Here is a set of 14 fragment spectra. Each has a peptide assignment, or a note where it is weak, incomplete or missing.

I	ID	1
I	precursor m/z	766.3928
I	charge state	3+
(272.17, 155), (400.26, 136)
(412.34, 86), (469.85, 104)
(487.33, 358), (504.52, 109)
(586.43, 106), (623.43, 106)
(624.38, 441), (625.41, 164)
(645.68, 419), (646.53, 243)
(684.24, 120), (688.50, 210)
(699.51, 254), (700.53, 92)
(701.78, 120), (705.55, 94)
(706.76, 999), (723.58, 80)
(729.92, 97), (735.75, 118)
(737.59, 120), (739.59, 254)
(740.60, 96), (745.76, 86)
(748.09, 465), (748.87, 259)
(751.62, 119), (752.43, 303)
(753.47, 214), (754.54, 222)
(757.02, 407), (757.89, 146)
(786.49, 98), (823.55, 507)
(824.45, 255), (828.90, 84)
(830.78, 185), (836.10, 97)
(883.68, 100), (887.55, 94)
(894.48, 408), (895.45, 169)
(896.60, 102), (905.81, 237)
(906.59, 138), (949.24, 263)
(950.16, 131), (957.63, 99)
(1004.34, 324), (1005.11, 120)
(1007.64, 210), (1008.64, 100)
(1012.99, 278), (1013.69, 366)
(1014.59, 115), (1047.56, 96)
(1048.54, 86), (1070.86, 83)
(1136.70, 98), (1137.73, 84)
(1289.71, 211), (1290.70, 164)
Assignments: y2 +PR (272.17), y4 +SQ (487.33), y5 +H (624.38), y6 +Q (752.43), y7 +A (823.55), y7²⁺ (412.34), y8 +A (894.48), y9 +L (1007.64), y10 +E (1136.70), y12²⁺ +C[Carbamidomethyl]L (705.55), y19²⁺ (1070.86), b5 (586.43), b6 +L (699.51), b7 +S (786.49), b8 +T (887.55), b9 +C[Carbamidomethyl] (1047.56), b11 +LE (1289.71), b11²⁺ (645.68), b13²⁺ +LA (737.59), b16²⁺ +AQH (905.81), b18²⁺ +SQ (1012.99), b18-H2O²⁺ (1004.34), y3 or b4 (400.26), y9²⁺ or y13³⁺ (504.52), y16²⁺ or b17²⁺ (949.24), b6 iso1 (700.53), y7 iso1 (824.45), y8 iso1 (895.45), y9 iso1 (1008.64), y10 iso1 (1137.73), b11 iso1 (1290.70)
Match: RTAAWLSTC[Carbamidomethyl]LELAAQHSQPR picked at isotope +1 [0.99]
Protein: Queuine tRNA-ribosyltransferase accessory subunit 2 (CHLRE_10g451000v5, A0A2K3DB64)
Organism: Chlamydomonas reinhardtii
Stretches of unproven order: T2-W5, S17-Q18, P19-R20

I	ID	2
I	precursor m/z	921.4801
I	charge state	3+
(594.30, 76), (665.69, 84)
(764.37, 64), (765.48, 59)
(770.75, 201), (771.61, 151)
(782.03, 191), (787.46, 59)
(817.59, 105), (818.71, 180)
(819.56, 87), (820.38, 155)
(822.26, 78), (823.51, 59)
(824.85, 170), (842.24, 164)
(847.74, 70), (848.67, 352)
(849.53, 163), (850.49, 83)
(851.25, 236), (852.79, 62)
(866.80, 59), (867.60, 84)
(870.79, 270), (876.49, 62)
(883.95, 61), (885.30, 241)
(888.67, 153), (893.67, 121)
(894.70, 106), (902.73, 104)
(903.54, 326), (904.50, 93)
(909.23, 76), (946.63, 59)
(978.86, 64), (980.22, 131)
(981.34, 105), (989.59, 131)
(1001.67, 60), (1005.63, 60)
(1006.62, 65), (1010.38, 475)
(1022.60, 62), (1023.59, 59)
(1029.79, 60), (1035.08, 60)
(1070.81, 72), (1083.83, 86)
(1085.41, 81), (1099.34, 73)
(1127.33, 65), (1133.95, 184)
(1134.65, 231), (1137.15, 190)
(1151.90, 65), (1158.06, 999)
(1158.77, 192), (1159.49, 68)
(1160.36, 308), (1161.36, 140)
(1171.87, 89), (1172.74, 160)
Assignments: y6 (594.30), y11 (1005.63), y14²⁺ +PVQ (665.69), y18²⁺ (903.54), y24²⁺ (1159.49), b23²⁺ (1083.83), b24²⁺ +S (1127.33)
Match: ASIGIPGTADALAYEPVQGAIAVSTSDGK picked at isotope +3 [0.40]

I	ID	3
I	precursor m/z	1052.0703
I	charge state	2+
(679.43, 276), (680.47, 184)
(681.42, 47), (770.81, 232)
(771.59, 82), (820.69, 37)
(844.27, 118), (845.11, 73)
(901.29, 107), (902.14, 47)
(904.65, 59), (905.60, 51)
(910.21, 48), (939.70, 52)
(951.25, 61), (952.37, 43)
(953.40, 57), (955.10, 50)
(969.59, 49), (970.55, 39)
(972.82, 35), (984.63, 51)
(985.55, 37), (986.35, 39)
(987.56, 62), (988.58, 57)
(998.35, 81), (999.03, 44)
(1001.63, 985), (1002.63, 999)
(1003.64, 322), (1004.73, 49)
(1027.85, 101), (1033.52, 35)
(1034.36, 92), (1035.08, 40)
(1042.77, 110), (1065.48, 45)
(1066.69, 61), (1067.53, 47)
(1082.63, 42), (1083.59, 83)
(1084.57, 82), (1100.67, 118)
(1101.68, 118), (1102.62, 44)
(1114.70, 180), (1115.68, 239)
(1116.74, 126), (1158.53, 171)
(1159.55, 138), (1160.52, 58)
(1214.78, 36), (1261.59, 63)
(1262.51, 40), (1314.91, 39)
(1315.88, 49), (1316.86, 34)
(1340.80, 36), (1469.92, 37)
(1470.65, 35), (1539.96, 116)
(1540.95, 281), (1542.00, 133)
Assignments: y7 (679.43), y9 +PK (904.65), y10 +P (1001.63), y11 +L (1114.70), y13 +TV (1314.91), y15 +PQ (1539.96), y15²⁺ (770.81), y16²⁺ +F (844.27), y17²⁺ +N (901.29), b9 (987.56), b10 +L (1100.67), y10-NH3 (984.63), b9-H2O (969.59), b10-H2O (1082.63), b10-NH3 (1083.59), y10-NH3 iso1 (985.55)
Match: NSVNFPQTVLPPKPGHVGGR picked at isotope +2 [0.90]
Protein: Phosphoglycerate dehydrogenase (CHLRE_07g344550v5, A0A2K3DKU5)
Organism: Chlamydomonas reinhardtii
Stretches of unproven order: N1-V3, P6-Q7, T8-V9, P12-K13, P14-R20

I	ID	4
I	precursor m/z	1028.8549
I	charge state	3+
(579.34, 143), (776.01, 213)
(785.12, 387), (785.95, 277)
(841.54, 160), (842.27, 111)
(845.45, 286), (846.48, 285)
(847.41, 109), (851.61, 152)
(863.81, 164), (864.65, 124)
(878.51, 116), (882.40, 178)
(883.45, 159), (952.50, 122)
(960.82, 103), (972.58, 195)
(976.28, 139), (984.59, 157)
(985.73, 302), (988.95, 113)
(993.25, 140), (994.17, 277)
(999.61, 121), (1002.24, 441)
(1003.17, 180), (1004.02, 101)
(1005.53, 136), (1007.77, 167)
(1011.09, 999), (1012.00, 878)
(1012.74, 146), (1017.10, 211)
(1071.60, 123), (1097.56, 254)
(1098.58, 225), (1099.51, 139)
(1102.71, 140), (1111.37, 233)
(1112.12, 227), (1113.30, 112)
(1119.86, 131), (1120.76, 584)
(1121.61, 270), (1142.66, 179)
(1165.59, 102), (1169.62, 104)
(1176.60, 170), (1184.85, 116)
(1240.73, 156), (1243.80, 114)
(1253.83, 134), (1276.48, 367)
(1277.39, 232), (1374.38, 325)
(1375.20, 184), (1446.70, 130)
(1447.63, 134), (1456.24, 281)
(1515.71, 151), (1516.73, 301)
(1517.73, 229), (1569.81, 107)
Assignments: y8 (984.59), y11 +AGG (1169.62), y15 (1569.81), y15²⁺ (785.12), y16²⁺ +W (878.51), y18²⁺ +TS (972.58), y22²⁺ (1120.76), b7 (845.45), b9 +PG (999.61), b14 (1515.71), b19²⁺ (994.17), b27²⁺ (1374.38)
Match: LVLYVQEPGAATSWPDSTAGGTGFVQ[Deamidated]IYR [0.80]; or LVLYVQEPGAATSWPDSTAGGTGFVQIYR picked at isotope +1 [0.10]
The extra dalton could be deamidation or an isotope peak.
Protein: SRCR domain-containing protein (CHLRE_02g099350v5, A0A2K3E279)
Organism: Chlamydomonas reinhardtii

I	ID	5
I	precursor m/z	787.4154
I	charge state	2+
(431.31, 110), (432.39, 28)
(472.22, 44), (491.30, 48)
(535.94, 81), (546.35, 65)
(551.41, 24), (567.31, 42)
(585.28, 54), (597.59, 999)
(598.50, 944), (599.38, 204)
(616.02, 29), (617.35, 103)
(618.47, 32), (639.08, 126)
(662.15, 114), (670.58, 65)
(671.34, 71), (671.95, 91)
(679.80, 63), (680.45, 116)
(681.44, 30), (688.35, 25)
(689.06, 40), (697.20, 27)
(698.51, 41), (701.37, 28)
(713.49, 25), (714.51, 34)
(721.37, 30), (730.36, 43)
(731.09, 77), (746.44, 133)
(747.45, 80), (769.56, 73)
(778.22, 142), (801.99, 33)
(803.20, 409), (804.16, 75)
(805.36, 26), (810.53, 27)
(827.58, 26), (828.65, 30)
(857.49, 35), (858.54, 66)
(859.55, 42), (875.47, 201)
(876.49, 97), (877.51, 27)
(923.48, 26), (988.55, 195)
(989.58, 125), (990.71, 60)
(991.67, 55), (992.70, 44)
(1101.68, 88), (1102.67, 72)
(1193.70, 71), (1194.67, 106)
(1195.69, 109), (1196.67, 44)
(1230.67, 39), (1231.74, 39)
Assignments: y3 +QKR (431.31), y4 +D (546.35), y5 +A (617.35), y6 +E (746.44), y7 +E (875.47), y8 +L (988.55), y9 +L (1101.68), y9²⁺ (551.41), y10 +E (1230.67), b4 (472.22), b5 +L (585.28), b6 +L (698.51), b7 +E (827.58), y7-H2O (857.49), b5-H2O (567.31), b6-H2O (680.45), b7-NH3 (810.53), p-H2O²⁺ (778.22), y3 iso1 (432.39), y5 iso1 (618.47), y6 iso1 (747.45), y7 iso1 (876.49), y8 iso1 (989.58), y9 iso1 (1102.67)
Match: LTQELLEEADQKR picked at isotope +1 [0.99]
Protein: DEAH-box nuclear pre-mRNA splicing factor (CHLRE_08g358563v5, A0A2K3DG81)
Organism: Chlamydomonas reinhardtii
Stretches of unproven order: L1-Q3, Q11-R13

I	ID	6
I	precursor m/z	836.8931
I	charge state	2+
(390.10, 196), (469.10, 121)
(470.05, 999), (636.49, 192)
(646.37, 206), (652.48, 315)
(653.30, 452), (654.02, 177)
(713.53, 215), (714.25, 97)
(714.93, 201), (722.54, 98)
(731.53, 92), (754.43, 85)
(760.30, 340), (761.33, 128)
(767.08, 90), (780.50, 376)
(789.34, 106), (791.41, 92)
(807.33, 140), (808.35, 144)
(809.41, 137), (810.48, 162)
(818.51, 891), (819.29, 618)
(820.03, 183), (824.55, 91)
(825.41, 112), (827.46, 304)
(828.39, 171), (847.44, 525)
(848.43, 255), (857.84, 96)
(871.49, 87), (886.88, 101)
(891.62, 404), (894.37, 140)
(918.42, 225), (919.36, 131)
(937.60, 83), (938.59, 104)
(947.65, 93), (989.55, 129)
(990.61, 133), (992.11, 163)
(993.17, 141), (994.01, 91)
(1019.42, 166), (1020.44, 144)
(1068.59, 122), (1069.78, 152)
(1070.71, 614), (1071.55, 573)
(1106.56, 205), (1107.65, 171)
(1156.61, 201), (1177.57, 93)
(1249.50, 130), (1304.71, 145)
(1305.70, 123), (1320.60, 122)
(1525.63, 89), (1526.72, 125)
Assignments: y6 (646.37), y7 +N (760.30), y8 +S (847.44), y9 +A (918.42), y10 +T (1019.42), y11 +S (1106.56), y12 +A (1177.57), b6 (653.30), b7 +T (754.43), b8 +A (825.41), b15 (1525.63), b8-H2O (807.33), b9-H2O (894.37), p-H2O²⁺ (827.46), y7 iso1 (761.33), y8 iso1 (848.43), y9 iso1 (919.36), y11 iso1 (1107.65)
Match: MTFDASTASNPASMIK picked at isotope +1 [0.99]
Protein: Pherophorin domain-containing protein (CHLRE_10g452250v5, A8I011)
Organism: Chlamydomonas reinhardtii
Stretches of unproven order: M1-D4, P11-I15

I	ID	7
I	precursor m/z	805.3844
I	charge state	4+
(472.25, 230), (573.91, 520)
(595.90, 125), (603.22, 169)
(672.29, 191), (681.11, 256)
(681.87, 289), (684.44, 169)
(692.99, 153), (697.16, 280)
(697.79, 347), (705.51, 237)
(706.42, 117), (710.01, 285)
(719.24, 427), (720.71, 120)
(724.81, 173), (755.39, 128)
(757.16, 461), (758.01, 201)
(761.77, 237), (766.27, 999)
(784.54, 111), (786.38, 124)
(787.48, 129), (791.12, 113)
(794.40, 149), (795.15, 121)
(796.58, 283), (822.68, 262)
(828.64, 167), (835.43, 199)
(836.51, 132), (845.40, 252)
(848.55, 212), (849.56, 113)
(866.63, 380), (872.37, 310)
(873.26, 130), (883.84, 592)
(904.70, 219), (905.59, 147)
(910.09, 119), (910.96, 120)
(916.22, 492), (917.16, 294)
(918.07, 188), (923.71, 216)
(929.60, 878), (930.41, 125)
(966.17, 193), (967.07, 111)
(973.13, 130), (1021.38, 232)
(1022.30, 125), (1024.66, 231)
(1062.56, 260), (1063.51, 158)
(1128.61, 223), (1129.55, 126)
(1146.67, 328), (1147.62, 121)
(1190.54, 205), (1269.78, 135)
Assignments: y4 (472.25), y5 +M (603.22), y7 +TM (835.43), y9 +NL (1062.56), y12²⁺ +PHL (705.51), y15²⁺ +ASQ (848.55), y25³⁺ (883.84), y26³⁺ +H (929.60), b6 (684.44), b7 +A (755.39), b12 (1128.61), b14²⁺ +KQ (692.99), b18²⁺ (904.70), b21³⁺ +PHL (719.24), b22³⁺ +N (757.16), b25³⁺ +LTM (872.37), b8-H2O (794.40), y7 iso1 (836.51), y9 iso1 (1063.51), b12 iso1 (1129.55)
Match: GVFQHDAGSGGDKQHASQPHLNLTMMPNNK picked at isotope +2 [0.99]
Protein: 3-hydroxybutyryl-CoA dehydrogenase (CHLRE_12g534350v5, A0A2K3D509)
Organism: Chlamydomonas reinhardtii
Stretches of unproven order: G1-Q4, G8-D12, K13-Q14, A16-Q18, P19-L21, T24-M25, P27-K30

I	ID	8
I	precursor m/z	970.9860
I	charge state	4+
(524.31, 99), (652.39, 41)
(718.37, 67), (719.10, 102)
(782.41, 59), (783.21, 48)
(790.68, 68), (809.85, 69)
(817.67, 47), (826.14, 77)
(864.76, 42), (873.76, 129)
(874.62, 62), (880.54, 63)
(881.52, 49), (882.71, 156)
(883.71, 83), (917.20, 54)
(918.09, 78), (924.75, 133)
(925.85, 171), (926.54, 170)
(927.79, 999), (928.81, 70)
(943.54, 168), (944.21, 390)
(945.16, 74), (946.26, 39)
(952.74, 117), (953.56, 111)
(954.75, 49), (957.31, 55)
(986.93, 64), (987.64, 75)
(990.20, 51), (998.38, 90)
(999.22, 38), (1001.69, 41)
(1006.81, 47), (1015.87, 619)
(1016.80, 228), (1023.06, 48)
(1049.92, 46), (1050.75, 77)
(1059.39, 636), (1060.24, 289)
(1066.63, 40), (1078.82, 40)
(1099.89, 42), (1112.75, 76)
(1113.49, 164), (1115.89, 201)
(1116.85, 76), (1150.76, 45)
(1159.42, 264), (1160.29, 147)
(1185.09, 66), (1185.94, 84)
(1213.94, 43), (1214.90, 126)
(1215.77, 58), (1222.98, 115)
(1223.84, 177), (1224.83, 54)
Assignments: y4 (524.31), y5 +Q (652.39), y16²⁺ (943.54), y18²⁺ +GS (1015.87), y19²⁺ +S (1059.39), y20²⁺ +L (1115.89), y21²⁺ +S (1159.42), y22²⁺ +Q (1222.98), b8 (880.54), b9 +W (1066.63), b16²⁺ (882.71), b17²⁺ +S (925.85), b19²⁺ +GS (998.38)
Match: AFHLDPAQWGVNVQSLSGSPSNFQVYTALLQPHDR picked at isotope +1 [0.70]; or AFHLDPAQWGVNVQSLSGSPSN[Deamidated]FQVYTALLQPHDR [0.15]
The extra dalton could be deamidation or an isotope peak.
Protein: Serine hydroxymethyltransferase (shmt, Q8W4V3)
Organism: Chlamydomonas reinhardtii

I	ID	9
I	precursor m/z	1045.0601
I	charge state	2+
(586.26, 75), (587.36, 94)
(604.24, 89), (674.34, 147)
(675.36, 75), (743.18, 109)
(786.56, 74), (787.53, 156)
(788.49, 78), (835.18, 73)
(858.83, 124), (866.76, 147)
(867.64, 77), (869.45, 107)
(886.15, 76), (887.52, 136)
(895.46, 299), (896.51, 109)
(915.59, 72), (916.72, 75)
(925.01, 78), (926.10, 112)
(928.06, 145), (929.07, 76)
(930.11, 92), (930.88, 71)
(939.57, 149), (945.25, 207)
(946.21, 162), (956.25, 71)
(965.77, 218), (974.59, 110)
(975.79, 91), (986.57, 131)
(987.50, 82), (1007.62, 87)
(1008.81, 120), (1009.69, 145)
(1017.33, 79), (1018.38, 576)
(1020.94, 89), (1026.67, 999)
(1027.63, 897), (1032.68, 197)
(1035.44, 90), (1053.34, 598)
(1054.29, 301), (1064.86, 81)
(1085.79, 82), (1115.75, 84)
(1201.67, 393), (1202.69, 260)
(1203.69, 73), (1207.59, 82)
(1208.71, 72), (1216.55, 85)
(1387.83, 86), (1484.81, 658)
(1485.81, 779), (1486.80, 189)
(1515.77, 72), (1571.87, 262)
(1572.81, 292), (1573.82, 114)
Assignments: y5 (587.36), y6 +S (674.34), y7 +L (787.53), y8 +Q (915.59), y9 +A (986.57), y11 +SQ (1201.67), y13 +SV (1387.83), y14 +P (1484.81), y14²⁺ (743.18), y15 +S (1571.87), y15²⁺ (786.56), y17²⁺ +FL (916.72), y18²⁺ +G (945.25), b6 (604.24), b9 +PSV (887.52), b10 +S (974.59), b6-H2O (586.26), b9-H2O (869.45), p-H2O²⁺ (1035.44), y6 iso1 (675.36), y9 iso1 (987.50), y11 iso1 (1202.69), y15 iso1 (1572.81)
Match: AQGFLSPSVSQAQLSGELLR picked at isotope +1 [0.99]
Protein: Uncharacterized protein (CHLRE_10g428050v5, A0A2K3D9M9)
Organism: Chlamydomonas reinhardtii
Stretches of unproven order: A1-Q2, F4-L5, S8-V9, G16-R20

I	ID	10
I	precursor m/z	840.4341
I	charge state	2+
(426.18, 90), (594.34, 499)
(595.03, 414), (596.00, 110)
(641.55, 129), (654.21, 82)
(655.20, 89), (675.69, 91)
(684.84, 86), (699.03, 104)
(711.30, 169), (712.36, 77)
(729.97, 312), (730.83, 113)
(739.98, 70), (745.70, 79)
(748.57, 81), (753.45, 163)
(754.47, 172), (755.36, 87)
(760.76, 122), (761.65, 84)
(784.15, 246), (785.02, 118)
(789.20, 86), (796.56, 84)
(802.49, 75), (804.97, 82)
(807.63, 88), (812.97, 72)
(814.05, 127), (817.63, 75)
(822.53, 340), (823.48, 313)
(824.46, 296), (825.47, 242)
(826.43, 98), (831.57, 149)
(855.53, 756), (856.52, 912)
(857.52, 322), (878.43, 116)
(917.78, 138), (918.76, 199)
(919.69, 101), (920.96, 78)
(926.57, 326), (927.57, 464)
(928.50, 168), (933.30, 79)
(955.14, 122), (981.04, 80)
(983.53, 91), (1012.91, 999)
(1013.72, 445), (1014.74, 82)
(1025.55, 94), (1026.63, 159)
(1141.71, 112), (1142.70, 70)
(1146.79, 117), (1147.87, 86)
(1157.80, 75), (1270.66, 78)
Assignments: y8 (855.53), y9 +A (926.57), y10 +V (1025.55), b7 (654.21), b8 +V (753.45)
Match: LPAGAEDVAPGPLGC[Carbamidomethyl]VR picked at isotope +1 [0.45]

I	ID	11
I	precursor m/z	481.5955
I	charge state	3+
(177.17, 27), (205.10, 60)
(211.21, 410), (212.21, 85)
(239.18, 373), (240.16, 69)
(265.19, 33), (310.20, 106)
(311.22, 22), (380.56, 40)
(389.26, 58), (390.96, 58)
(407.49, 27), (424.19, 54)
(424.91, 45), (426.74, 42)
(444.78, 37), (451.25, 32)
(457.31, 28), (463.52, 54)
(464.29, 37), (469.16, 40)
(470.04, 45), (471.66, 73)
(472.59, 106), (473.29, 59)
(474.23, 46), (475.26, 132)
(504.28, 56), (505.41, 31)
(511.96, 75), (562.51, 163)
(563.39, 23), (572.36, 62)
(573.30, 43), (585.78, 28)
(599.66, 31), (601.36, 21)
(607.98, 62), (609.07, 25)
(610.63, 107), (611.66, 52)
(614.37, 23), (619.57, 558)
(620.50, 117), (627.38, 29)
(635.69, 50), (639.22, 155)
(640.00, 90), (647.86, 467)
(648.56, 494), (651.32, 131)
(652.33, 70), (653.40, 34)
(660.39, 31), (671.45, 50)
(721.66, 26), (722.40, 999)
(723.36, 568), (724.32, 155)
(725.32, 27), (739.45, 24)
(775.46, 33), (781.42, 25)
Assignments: y6 (739.45), y10²⁺ (562.51), y11²⁺ +N (619.57), y12²⁺ +G (647.86), b2 +FG (205.10), b12²⁺ (648.56), p-H2O³⁺ (475.26)
Match: FGNTAVLDKFTTK picked at isotope +1 [0.99]
Protein: TOG domain-containing protein (CHLRE_03g149800v5, A0A2K3DVM6)
Organism: Chlamydomonas reinhardtii
Stretches of unproven order: T4-L7, D8-T12

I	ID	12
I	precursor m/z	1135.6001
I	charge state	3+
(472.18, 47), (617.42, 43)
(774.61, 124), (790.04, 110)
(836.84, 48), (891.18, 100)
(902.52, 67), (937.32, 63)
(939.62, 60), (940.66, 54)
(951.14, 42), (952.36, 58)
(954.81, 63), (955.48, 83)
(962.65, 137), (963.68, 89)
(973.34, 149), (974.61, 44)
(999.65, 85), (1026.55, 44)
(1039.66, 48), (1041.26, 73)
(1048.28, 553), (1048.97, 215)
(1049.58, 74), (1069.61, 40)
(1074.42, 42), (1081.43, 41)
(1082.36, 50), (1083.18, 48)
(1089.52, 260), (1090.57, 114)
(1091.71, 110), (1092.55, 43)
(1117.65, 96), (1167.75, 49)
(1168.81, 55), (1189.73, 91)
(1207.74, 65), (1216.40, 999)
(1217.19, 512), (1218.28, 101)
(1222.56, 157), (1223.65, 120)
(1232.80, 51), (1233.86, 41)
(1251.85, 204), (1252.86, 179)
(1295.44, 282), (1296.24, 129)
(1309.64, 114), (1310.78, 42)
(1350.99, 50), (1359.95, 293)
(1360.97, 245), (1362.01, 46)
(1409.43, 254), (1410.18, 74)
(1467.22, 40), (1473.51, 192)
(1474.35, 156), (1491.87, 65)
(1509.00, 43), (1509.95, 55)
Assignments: y4 (472.18), y9 (939.62), y10 +S (1026.55), y12 +PV (1222.56), y15 +PAT (1491.87), y19²⁺ (951.14), y20²⁺ +P (999.65), y21²⁺ +P (1048.28), y24²⁺ +APA (1167.75), y25²⁺ +P (1216.40), y26²⁺ +A (1251.85), y27²⁺ +S (1295.44), y28²⁺ +E (1359.95), y29²⁺ +V (1409.43), y31²⁺ +GA (1473.51), y32²⁺ +A (1509.00), b11 (973.34), b15 (1309.64), b23²⁺ (1041.26), b26²⁺ +TPV (1189.73), b11-H2O (955.48), y12 iso1 (1223.65), b15 iso1 (1310.78)
Match: AQSTAGAVESAPAPAPPPPSKPATPVSPPTTAPVTR picked at isotope +1 [0.99]
Protein: Protein kinase domain-containing protein (CHLRE_07g337300v5, A0A2K3DKA8)
Organism: Chlamydomonas reinhardtii
Stretches of unproven order: A1-T4, G6-A7, A13-A15, P18-K21, P22-A23, P25-V26, P28-A32, P33-R36

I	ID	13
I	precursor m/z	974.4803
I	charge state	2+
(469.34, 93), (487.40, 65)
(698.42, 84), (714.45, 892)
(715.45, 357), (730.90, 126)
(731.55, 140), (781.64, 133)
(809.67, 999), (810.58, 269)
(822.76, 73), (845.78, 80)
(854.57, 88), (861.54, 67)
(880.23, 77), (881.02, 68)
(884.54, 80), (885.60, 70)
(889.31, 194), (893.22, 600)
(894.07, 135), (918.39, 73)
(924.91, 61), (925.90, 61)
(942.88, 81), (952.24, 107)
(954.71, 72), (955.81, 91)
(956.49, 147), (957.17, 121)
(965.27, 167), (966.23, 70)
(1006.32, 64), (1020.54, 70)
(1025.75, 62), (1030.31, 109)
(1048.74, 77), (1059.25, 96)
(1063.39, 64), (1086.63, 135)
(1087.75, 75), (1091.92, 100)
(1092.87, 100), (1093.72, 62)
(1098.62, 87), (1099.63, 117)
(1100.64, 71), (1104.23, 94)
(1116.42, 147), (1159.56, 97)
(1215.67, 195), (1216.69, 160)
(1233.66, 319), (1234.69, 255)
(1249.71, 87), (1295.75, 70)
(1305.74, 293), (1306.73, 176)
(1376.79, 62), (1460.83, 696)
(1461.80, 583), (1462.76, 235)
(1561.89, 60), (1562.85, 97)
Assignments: y7 (714.45), y9 +GL (884.54), y11 +DS (1086.63), y12 +Y (1249.71), y13 +G (1306.73), y15 +PG (1460.83), y15²⁺ (730.90), y16 +T (1561.89), y16²⁺ (781.64), y17²⁺ +Q (845.78), y18²⁺ +S (889.31), b5 (487.40), b8 +PGG (698.42), b9 +Y (861.54), b11 +DS (1063.39), b13 +GL (1233.66), y10-NH3 (954.71), b5-H2O (469.34), b13-H2O (1215.67), p-H2O²⁺ (965.27), y7 iso1 (715.45), y11 iso1 (1087.75), b13-H2O iso1 (1216.69), b13 iso1 (1234.69), y15 iso1 (1461.80)
Match: VASQTPGGYDSGLPANLSGR picked at isotope +1 [0.99]
Protein: Peptidase M11 gametolysin domain-containing protein (CHLRE_03g170850v5, A0A2K3DX32)
Organism: Chlamydomonas reinhardtii
Stretches of unproven order: V1-A2, P6-G7, D10-S11, G12-L13, P14-R20

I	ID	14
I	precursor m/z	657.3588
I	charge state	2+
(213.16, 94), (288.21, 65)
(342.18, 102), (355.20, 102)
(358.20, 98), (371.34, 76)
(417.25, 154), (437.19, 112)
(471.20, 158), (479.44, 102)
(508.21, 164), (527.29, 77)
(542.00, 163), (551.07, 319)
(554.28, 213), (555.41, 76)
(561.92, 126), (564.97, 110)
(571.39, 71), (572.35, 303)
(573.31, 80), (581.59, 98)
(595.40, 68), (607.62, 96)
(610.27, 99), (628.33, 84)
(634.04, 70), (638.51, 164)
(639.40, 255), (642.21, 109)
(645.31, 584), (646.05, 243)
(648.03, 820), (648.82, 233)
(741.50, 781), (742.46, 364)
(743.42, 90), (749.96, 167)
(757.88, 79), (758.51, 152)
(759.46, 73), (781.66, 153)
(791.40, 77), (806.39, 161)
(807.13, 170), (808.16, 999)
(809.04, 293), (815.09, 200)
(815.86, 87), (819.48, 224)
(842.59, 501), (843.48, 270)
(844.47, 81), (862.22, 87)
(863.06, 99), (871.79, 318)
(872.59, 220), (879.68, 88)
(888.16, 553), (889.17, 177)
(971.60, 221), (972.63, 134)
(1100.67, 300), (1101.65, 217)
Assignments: y2 +IR (288.21), y3 +E (417.25), y6 +PNL (741.50), y6²⁺ (371.34), y7 +T (842.59), y8 +E (971.60), y9 +E (1100.67), y9²⁺ (551.07), y10²⁺ +L (607.62), b2 +VL (213.16), b3 +E (342.18), b4 +E (471.20), b5 +T (572.35), b5-H2O (554.28), p-H2O²⁺ (648.03), b5-H2O iso1 (555.41), b5 iso1 (573.31), y6 iso1 (742.46), y7 iso1 (843.48), y8 iso1 (972.63), y9 iso1 (1101.65)
Match: VLEETPNLEIR picked at isotope +1 [0.98]
Protein: tRNA uridine 5-carboxymethylaminomethyl modification enzyme C-terminal subdomain domain-containing protein (CHLRE_10g428678v5, A0A2K3D9P2)
Organism: Chlamydomonas reinhardtii
Stretches of unproven order: P6-L8, I10-R11

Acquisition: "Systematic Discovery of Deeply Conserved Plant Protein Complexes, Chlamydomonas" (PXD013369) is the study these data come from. Material from Chlamydomonas reinhardtii was analysed. Co-fractionation mass spectrometry (CF-MS) of Chlamydomonas reinhardtii native protein extracts, used to find conserved plant protein complexes. Whole-organism extract of strain UTEX 90 was separated by size exclusion and by ion exchange chromatography. An attempted nuclear extract of the cell-wall-less strain UTEX 2337 was separated by size exclusion. Each fraction was analysed by LC-MS/MS. Native lysis (liquid N2 grinding, freeze-thaw, NP40 buffer, sonication) or CelLytic PN nuclear extraction; SEC (BioSep-SEC-s4000) or mixed-bed ion exchange (PolyWAX-PolyWAX-PolyCAT); trypsin digestion (SP3 or in solution); C18 desalting; 75 min topspeed CID LC-MS/MS on Orbitrap Fusion or Fusion Lumos. Digested with trypsin. MS2 resolution: low (0.5 m/z tolerance).